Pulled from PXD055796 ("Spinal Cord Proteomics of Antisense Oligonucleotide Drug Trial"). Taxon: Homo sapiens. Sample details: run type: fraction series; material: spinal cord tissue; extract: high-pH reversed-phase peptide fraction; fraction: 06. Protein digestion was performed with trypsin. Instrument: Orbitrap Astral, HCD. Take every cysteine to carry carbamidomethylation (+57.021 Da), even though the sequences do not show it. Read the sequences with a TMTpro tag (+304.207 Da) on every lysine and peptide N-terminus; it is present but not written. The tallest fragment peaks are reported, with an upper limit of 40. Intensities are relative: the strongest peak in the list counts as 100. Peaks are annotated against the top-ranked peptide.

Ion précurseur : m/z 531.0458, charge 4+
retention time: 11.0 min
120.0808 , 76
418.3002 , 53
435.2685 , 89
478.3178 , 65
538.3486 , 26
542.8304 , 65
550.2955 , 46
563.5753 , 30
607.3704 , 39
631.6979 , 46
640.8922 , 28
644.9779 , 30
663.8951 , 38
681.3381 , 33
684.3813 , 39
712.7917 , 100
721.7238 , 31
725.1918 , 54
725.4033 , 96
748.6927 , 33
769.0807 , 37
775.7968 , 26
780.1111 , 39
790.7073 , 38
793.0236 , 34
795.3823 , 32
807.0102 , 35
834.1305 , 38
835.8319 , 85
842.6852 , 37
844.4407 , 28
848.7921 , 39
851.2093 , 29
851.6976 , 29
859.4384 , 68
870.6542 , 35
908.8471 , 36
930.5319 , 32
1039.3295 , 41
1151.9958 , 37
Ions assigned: 120.0808 Imm-F, 435.2685 y3, 478.3178 b3^2, 542.8304 b4^2, 550.2955 y4, 663.8951 b6^2, 681.3381 y5, 795.3823 y6
Ranking:
- AKFEELNMDLFR (0.99)
Elemental formula: C84[13C]14H155N19[15N]4O26S; Theoretical neutral mass: 2120.1585 Da; Mass error: -2.1 ppm; Explained intensity: 25%; Bond coverage: 6 of 11; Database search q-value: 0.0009; Observed mass: 2120.154 Da; Order taken from the database: A1-F3, E5-L6, L10-R12